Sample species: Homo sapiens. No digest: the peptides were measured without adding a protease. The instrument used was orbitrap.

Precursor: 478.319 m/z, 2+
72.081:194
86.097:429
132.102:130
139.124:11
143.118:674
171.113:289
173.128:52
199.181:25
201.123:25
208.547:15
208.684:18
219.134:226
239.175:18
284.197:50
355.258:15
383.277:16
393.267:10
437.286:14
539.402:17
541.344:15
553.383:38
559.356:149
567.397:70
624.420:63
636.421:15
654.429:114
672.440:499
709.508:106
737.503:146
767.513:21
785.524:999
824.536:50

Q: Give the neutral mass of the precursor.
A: The neutral mass is 954.623 Da, from (m/z − 1.00728) × 2.

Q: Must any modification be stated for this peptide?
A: No modifications to list.

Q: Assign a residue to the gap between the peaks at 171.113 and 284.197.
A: A difference of 113.084 is observed; it matches leucine or isoleucine (L/I), residue mass 113.084.

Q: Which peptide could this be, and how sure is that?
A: AVILRALSL (near certain)

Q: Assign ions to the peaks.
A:
132.102: y1
219.134: y2
559.356: y5
672.440: y6
785.524: y7
393.267: y7^2+
171.113: b2
284.197: b3
553.383: b5
624.420: b6
737.503: b7
824.536: b8
201.123: y2-18
541.344: y5-18
654.429: y6-18
767.513: y7-18
143.118: a2
709.508: a7
383.277: internal-ILR
72.081: immonium V
86.097: immonium L/I